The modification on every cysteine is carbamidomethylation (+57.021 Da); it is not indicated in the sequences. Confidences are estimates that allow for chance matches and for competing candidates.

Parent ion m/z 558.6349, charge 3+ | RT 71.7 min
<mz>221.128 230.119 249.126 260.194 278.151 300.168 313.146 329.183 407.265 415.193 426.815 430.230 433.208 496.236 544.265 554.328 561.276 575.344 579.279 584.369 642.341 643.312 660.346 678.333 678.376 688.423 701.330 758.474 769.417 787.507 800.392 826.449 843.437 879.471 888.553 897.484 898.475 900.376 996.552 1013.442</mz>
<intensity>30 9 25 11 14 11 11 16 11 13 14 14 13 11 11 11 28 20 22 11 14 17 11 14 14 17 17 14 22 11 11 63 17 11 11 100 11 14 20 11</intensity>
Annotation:
a2	221.13
b2	249.13
y2	260.19
internal TQV	329.18
y3	407.27
internal TTQV	430.23
b4-18	433.21
y4	554.33
b5-18	561.28
b5	579.28
b6-18	660.35
b6	678.33
y6	769.42
y7	826.45
y8-18	879.47
y8	897.48
y9	996.55
Peptide call: TFTTQVVAGTNFFIK, probability 99%
Mods: none; Chemical formula: C79H120N18O22; Precursor mass error: +0.2 ppm; Share of listed intensity explained: 58%; Bonds covered: 9 of 14; Precursor neutral mass: 1672.883 Da

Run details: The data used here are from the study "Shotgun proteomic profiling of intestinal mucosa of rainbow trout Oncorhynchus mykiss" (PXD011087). The specimen is from Oncorhynchus mykiss. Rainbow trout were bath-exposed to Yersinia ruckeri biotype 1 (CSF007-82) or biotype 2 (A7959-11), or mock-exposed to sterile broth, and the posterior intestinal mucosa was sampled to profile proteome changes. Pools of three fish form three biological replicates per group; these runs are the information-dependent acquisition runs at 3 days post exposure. The protease here was trypsin. Spectrometer: TripleTOF 5600.